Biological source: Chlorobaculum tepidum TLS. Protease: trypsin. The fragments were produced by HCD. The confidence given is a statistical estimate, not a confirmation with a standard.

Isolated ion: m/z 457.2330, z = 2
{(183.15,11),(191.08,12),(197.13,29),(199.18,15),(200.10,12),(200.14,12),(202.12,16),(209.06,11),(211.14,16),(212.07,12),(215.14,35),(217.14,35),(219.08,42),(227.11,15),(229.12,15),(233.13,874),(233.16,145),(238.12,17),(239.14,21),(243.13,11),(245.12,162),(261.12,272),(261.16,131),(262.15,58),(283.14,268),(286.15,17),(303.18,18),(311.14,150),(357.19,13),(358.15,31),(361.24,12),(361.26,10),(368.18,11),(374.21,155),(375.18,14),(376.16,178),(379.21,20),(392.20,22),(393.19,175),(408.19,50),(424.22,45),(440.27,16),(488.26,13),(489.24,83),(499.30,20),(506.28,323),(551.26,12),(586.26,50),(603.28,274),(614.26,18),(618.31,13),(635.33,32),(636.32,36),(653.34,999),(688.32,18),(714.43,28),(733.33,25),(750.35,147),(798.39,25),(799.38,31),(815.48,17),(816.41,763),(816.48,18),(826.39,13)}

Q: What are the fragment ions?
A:
262.15	y2 +SR
393.19	y3 +M
506.28	y4 +I
653.34	y5 +F
816.41	y6 +Y
261.12	b2 +PY
408.19	b3 +F
245.12	y2-NH3
375.18	y3-H2O
376.16	y3-NH3
488.26	y4-H2O
489.24	y4-NH3
635.33	y5-H2O
636.32	y5-NH3
798.39	y6-H2O
799.38	y6-NH3
233.13	a2
191.08	MS-CO internal
219.08	MS internal
233.16	FI-CO internal
261.16	FI internal
283.14	YF-CO internal
311.14	YF internal
392.20	FIM internal
424.22	YFI internal

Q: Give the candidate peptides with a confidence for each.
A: PYFIMSR - firm, 99%

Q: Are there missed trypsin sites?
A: The peptide contains none.